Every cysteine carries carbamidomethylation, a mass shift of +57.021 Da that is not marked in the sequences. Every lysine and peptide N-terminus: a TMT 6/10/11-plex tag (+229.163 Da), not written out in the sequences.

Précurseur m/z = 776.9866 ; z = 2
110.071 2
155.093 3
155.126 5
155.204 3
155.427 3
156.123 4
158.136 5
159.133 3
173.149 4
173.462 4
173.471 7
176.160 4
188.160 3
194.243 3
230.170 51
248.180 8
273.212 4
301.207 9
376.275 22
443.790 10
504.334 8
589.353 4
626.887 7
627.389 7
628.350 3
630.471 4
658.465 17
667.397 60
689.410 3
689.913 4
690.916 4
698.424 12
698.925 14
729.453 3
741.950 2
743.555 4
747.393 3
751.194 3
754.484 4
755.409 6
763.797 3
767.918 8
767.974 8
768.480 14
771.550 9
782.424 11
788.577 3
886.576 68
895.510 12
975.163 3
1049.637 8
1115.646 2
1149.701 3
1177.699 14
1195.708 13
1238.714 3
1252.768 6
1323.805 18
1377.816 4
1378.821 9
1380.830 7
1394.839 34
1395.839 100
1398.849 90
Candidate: AKLDYQK, confident, 99%
Modified residues: only the fixed ones
Monoisotopic mass: 1551.9593 Da
Explained intensity: 46%
Backbone bonds with an ion: 6 of 6
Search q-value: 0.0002
Protein's organism: Chaetomium thermophilum
Stretches of unproven order: none
Peak assignments:
110.071 2 "?"
155.093 3 "?"
155.126 5 "?"
155.204 3 "?"
155.427 3 "?"
156.123 4 "?"
158.136 5 "?"
159.133 3 "?"
173.149 4 "?"
173.462 4 "?"
173.471 7 "?"
176.160 4 "?"
188.160 3 "?"
194.243 3 "?"
230.170 51 "whole tag"
248.180 8 "?"
273.212 4 "a1"
301.207 9 "b1"
376.275 22 "y1"
443.790 10 "b4^2"
504.334 8 "y2"
589.353 4 "b6^2"
626.887 7 "y6^2"
627.389 7 "y6^2 isotope"
628.350 3 "?"
630.471 4 "a2"
658.465 17 "b2"
667.397 60 "y3"
689.410 3 "?"
689.913 4 "?"
690.916 4 "?"
698.424 12 "?"
698.925 14 "?"
729.453 3 "?"
741.950 2 "?"
743.555 4 "a3"
747.393 3 "?"
751.194 3 "?"
754.484 4 "?"
755.409 6 "?"
763.797 3 "?"
767.918 8 "?"
767.974 8 "prec-18^2"
768.480 14 "prec-17^2"
771.550 9 "b3"
782.424 11 "y4"
788.577 3 "?"
886.576 68 "b4"
895.510 12 "y5"
975.163 3 "?"
1049.637 8 "b5"
1115.646 2 "?"
1149.701 3 "a6"
1177.699 14 "b6"
1195.708 13 "?"
1238.714 3 "?"
1252.768 6 "y6"
1323.805 18 "?"
1377.816 4 "?"
1378.821 9 "?"
1380.830 7 "?"
1394.839 34 "?"
1395.839 100 "?"
1398.849 90 "?"

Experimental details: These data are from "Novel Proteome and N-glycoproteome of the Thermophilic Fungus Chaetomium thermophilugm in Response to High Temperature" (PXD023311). Sampled organism(s): Thermochaetoides thermophila. Sample conditions: strain: CGMCC 3.17990; material: mycelium; medium: CCM medium; time: 3 days growth; temperature: 30, 50 and 55 °C mixed in one TMT set; fraction: 15. Proteolysis was carried out with trypsin. Fragmentation: HCD; instrument: Q Exactive Plus.